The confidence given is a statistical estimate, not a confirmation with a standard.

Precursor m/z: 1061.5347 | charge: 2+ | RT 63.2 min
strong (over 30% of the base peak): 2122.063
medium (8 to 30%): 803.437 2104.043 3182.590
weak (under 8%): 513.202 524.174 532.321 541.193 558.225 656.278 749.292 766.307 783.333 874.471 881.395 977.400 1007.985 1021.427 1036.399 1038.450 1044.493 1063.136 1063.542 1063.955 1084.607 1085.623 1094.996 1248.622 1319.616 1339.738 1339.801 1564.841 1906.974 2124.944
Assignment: TNGGNNPQPGTPLAPSSPFLR (90%)
Modifications: none
Source protein: Coagulation factor VIIi (F7, A0A674EQV7)
Precursor neutral mass: 2121.055 Da
Residues the ladder does not order: T1-N2, G3-N6, P7-Q8, P9-T11, P12-L13, P15-S17, P18-R21
Assignments: 2122.063 [p]; 803.437 [y7]; 783.333 [b8]; 1564.841 [y15]; 1339.738 [y13]; 1906.974 [y19]; 1319.616 [b14]; 1084.607 [y10]; 874.471 [y8]; 1021.427 [b11-17]; 1038.450 [b11]; 541.193 [b6-17]; 766.307 [b8-17]; 558.225 [b6]; 532.321 [y4]

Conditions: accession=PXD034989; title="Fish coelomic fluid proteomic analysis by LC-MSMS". The sample was digested using trypsin. Tandem mass spectra were obtained on timsTOF Pro.